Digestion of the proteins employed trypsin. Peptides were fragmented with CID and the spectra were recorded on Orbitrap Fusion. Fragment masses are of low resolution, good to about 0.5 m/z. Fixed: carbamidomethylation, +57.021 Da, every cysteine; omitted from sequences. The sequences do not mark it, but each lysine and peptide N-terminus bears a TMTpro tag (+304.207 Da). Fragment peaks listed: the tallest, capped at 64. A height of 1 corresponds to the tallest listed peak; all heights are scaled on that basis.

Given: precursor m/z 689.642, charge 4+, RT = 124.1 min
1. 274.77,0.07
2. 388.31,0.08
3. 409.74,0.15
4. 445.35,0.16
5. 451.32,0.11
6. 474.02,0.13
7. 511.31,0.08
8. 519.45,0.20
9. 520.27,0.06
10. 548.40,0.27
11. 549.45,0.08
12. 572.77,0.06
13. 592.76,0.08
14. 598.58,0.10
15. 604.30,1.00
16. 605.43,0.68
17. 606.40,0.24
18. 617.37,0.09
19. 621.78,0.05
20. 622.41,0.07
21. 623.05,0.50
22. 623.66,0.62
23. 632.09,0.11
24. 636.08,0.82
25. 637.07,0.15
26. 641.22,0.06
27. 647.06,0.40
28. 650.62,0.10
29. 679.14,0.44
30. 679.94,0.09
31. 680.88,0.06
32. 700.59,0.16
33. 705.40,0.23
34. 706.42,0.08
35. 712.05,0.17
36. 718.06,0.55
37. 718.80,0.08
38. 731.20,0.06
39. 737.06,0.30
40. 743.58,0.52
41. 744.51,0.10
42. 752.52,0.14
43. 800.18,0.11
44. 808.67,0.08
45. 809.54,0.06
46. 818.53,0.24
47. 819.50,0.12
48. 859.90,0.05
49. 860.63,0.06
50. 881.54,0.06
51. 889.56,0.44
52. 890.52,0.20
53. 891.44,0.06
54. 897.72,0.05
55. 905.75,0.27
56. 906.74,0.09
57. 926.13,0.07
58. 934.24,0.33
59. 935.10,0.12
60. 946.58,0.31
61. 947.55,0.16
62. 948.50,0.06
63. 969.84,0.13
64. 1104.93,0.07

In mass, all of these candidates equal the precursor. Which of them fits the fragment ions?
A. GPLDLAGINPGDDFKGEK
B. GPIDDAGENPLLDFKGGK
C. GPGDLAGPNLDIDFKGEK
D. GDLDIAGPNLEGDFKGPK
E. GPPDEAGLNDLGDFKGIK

Selected: D, GDLDIAGPNLEGDFKGPK. b and y ions with a match: 5 for A, 3 for B, 5 for C, 21 for D and 5 for E.

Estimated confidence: 0.99
Matched peaks: 274.77: y2++, 409.74: b5++, 451.32: y1, 519.45: y4++, 548.40: y2, 549.45: y2 isotope, 604.30: y11+++, 605.43: y3, 606.40: y3 isotope, 623.05: y12+++, 636.08: b10++, 647.06: y13+++, 650.62: y6++, 679.14: y7++, 700.59: b11++, 705.40: b4, 706.42: b4 isotope, 743.58: y8++, 800.18: y9++, 818.53: b5, 819.50: b5 isotope, 859.90: b14++, 889.56: b6, 890.52: b6 isotope, 905.75: y11++, 934.24: y12++, 946.58: b7, 947.55: b7 isotope, 969.84: y13++, 1104.93: b16++